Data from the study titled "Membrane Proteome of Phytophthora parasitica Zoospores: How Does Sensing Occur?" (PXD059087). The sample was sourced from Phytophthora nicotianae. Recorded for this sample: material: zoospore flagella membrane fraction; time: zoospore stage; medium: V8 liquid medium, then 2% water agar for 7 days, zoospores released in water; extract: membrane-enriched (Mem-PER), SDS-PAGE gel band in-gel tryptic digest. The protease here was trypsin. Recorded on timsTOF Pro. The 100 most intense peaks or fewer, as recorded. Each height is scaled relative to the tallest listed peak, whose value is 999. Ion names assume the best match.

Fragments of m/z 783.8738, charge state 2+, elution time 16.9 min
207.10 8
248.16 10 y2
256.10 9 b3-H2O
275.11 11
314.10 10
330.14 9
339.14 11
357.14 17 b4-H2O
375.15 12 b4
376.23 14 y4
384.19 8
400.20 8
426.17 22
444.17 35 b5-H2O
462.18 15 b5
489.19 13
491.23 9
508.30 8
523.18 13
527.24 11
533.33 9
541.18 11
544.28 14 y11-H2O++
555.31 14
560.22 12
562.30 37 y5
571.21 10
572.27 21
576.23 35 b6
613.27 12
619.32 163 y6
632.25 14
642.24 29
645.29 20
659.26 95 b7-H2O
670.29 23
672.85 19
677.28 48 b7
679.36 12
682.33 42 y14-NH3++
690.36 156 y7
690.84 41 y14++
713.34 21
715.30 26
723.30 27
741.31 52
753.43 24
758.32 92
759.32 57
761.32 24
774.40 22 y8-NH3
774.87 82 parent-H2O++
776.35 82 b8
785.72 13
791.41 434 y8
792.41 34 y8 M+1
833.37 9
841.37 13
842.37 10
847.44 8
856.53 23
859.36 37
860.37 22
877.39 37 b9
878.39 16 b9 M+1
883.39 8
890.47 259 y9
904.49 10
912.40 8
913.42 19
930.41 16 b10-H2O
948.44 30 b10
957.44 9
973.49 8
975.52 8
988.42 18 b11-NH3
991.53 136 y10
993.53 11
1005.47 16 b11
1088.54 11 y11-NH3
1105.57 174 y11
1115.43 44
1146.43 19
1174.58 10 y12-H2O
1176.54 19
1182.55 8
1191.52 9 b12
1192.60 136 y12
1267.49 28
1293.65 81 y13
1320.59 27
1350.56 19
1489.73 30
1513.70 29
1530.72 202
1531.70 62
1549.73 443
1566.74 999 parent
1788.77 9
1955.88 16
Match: ADSTSNTVTAGWGATK
ID confidence: 99%
Calculated mass: 1565.7322 Da; Precursor mass error: +0.6 ppm; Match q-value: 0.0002; Order taken from the database: A1-D2, G13-A14, T15-K16